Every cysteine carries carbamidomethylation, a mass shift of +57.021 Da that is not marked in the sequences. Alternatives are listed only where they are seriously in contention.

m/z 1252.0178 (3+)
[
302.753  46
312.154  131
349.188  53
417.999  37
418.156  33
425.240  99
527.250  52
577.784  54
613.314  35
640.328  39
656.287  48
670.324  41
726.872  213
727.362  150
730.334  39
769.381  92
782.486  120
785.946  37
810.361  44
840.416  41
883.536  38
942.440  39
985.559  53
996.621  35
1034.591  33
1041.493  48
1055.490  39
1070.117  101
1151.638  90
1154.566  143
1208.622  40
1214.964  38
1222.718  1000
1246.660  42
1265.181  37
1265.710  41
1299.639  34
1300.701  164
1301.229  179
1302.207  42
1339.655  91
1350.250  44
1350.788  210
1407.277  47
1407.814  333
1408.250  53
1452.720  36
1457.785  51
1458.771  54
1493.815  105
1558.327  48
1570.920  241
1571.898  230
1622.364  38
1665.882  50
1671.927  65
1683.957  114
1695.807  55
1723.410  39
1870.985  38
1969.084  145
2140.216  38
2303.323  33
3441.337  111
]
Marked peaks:
* 782.486 = y8
* 883.536 = y9 +T
* 996.621 = y10 +L
* 1222.718 = y12 +PE
* 1350.788 = y13 +K
* 1407.814 = y14 +G
* 1570.920 = y15 +Y
* 785.946 = y15++
* 1683.957 = y16 +I
* 1969.084 = y19 +GDI
* 1034.591 = y20++ +V
* 1070.117 = y21++ +A
* 1151.638 = y22++ +Y
* 1300.701 = y25++ +ANI
* 1350.250 = y26++ +V
* 1407.277 = y27++ +N
* 1457.785 = y28++ +T
* 425.240 = b4
* 640.328 = b6 +SQ
* 769.381 = b7 +E
* 840.416 = b8 +A
* 1055.490 = b10 +TN
* 1154.566 = b11 +V
* 1339.655 = b13 +AN
* 1452.720 = b14 +I
* 312.154 = int PVD
* 349.188 = int YGK
* 656.287 = int PVDSQE
Putative IDs:
1. IPVDSQEATNVANIYAVGDIIYGKPELTPVAVLAGR [90%]
Modifications: none
Elemental formula: C169H273N43O53
Monoisotopic mass: 3752.9989 Da
Precursor error: +8.7 ppm
Intensity explained: 61%
Cleavages seen: 20 of 35
Taxon: Drosophila melanogaster
Neutral mass: 3753.032 Da

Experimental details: The sample was taken from Drosophila melanogaster. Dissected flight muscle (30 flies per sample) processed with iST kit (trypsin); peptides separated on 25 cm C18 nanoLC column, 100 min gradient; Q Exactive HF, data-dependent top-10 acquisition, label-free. Sample details: material: flight muscle. Proteolysis: trypsin. Mass spectrometer Q Exactive HF, fragmentation HCD.